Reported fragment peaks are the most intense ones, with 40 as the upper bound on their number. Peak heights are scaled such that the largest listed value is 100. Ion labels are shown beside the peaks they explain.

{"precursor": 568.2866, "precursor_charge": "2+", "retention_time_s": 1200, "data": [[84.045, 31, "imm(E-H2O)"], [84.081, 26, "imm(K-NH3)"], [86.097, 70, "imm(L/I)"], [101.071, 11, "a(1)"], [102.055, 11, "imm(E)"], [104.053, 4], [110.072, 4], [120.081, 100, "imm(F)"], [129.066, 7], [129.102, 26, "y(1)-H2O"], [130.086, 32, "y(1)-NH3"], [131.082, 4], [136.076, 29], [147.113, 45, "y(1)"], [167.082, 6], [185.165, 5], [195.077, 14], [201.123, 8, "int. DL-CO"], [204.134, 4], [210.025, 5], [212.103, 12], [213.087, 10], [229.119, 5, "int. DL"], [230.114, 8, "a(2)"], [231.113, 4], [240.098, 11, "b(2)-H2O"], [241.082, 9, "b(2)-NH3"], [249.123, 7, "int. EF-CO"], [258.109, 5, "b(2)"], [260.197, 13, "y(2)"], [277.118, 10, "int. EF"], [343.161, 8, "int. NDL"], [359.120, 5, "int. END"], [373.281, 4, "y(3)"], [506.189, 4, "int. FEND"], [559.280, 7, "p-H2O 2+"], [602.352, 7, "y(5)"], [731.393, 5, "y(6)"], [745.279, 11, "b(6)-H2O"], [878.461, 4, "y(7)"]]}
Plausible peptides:
#1 QEFENDLIK (confident, 99%)
Modifications: none
Molecular formula: C50H78N12O18
Calculated monoisotopic mass: 1134.5557 Da
Share of listed intensity explained: 82%
Backbone bonds with an ion: 6 of 8
Neutral mass: 1134.559 Da
Order taken from the database: Q1-E2, N5-D6

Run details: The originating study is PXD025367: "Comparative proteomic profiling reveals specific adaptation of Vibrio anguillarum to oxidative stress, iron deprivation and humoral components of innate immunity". The sample comes from Vibrio anguillarum. Protein cleavage by trypsin. MS instrument: Q Exactive | fragmentation: HCD.